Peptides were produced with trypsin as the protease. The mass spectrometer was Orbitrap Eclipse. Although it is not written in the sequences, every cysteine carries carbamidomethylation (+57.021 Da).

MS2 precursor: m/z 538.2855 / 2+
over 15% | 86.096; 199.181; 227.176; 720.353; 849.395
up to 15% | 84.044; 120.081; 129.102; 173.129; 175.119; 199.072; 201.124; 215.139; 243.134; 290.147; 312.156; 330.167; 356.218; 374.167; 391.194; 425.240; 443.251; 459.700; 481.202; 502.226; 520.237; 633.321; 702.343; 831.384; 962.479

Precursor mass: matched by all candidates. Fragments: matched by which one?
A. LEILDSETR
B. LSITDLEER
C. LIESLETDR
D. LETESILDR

C, sequence LIESLETDR. b and y ions matched: 5 for A, 3 for B, 11 for C and 4 for D.

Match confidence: very high, 99%
Labelled peaks: 849.395 -> y7; 199.181 -> a2; 720.353 -> y6; 86.096 -> imm L/I; 227.176 -> b2; 831.384 -> y7-H2O; 520.237 -> y4; 175.119 -> y1; 633.321 -> y5; 391.194 -> y3; 962.479 -> y8; 243.134 -> internal-IE; 215.139 -> internal-IE-CO; 356.218 -> b3; 312.156 -> internal-IES-H2O; 502.226 -> y4-H2O; 425.240 -> b4-H2O; 290.147 -> y2; 330.167 -> internal-IES; 374.167 -> y3-NH3; 443.251 -> b4; 84.044 -> imm E-H2O; 702.343 -> y6-H2O; 173.129 -> internal-SL-CO; 201.124 -> internal-SL